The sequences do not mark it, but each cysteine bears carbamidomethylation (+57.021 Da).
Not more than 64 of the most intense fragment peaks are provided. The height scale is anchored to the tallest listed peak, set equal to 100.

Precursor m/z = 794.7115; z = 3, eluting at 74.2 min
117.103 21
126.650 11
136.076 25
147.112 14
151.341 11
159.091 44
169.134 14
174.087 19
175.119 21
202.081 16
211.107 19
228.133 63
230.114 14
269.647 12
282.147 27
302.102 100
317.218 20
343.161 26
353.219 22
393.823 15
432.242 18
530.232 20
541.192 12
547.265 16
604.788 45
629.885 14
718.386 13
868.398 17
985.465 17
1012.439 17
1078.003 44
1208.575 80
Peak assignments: 147.11: y1, 211.11: b2-NH3, 228.13: b2, 317.22: y3, 343.16: b3, 432.24: y4, 547.27: y5, 1078.00: y21 2+
Candidate: VQDADAGIMISASHNPVEDN(+0.98)GIK - 90%
Mods: deamidation on N20
Cleavages seen: 6 of 22
Protein: Phosphoglucosamine mutase (glmM, A0A3Q8CT85)
Protein's organism: Liquorilactobacillus hordei
Order taken from the database: V1-Q2, A4-E18, G21-I22

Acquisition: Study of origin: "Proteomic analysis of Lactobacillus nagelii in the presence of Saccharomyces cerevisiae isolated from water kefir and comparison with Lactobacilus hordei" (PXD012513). The sample: organism: Liquorilactobacillus hordei; strain: TMW 1.1822; material: whole culture cells; treatment: none (single culture); time: 10 hour; medium: water kefir medium. The proteins were cleaved with trypsin. Tandem mass spectra were obtained on Q Exactive HF by means of HCD fragmentation.